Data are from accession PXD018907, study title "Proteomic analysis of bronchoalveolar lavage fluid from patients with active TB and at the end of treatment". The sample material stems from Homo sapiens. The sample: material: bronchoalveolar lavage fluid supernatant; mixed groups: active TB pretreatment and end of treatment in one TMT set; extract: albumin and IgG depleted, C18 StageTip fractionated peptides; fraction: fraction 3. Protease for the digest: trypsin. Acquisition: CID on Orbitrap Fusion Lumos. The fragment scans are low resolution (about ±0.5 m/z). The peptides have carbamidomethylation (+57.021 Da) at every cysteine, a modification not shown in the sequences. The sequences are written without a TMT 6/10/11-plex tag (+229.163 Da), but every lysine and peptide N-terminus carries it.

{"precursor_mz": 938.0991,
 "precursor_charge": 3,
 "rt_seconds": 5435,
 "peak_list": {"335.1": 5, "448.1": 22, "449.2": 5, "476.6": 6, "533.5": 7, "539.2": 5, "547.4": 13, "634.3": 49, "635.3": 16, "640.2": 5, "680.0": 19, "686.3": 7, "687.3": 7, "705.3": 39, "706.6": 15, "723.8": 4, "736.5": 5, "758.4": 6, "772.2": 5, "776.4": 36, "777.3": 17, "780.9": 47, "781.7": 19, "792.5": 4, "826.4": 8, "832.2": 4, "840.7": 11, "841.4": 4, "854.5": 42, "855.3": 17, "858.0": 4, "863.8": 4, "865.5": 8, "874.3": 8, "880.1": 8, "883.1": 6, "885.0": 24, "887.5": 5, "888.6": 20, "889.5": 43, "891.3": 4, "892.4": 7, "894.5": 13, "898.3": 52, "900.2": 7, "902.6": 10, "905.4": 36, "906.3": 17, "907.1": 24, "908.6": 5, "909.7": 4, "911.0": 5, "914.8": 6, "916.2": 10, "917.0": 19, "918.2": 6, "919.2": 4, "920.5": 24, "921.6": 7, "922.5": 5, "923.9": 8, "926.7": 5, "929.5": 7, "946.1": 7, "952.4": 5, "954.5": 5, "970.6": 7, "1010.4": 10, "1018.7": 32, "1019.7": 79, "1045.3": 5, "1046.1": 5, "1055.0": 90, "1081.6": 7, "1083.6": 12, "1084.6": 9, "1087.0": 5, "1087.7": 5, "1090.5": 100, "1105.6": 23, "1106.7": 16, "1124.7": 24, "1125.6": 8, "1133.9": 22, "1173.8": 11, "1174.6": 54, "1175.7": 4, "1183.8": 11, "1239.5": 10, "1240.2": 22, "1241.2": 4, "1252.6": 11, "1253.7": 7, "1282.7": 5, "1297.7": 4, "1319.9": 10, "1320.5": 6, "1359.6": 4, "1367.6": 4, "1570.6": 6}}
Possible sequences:
1. HGDTWGSICDSDFSLEAASVLCR [0.99]
Chemical formula: C116[13C]4H183N32[15N]O41S2; Theoretical neutral mass: 2811.2795 Da; Mass error: -1.4 ppm; Explained intensity: 43%; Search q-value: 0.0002; Source protein: Scavenger receptor cysteine-rich type 1 protein M130 (CD163, Q86VB7); Protein positions: 495-517; Taxon: Homo sapiens; Neutral mass: 2811.275 Da
Fragment ions: 335.1 y2+, 448.1 y3+, 547.4 y4+, 634.3 y5+, 705.3 y6+, 776.4 y7+, 905.4 y8+, 1105.6 y10+, 1252.6 y11+, 1367.6 y12+, 865.5 y15++, 1087.0 y19++, 539.2 b3+, 826.4 b5+, 970.6 b7+, 1083.6 b8+, 680.0 b10++, 780.9 b12++, 854.5 b13++, 898.3 b14++, 954.5 b15++, 1133.9 b19++, 1239.5 b21++, 1319.9 b22++, 687.3 y6-H2O+, 758.4 y7-H2O+, 887.5 y8-H2O+, 952.4 b7-H2O+, 1124.7 b19-H2O++, 1018.7 y9+ or b16++, 449.2 y3+ M+1, 635.3 y5+ M+1, 777.3 y7+ M+1, 906.3 y8+ M+1, 1084.6 b8+ M+1, 1106.7 y10+ M+1, 1253.7 y11+ M+1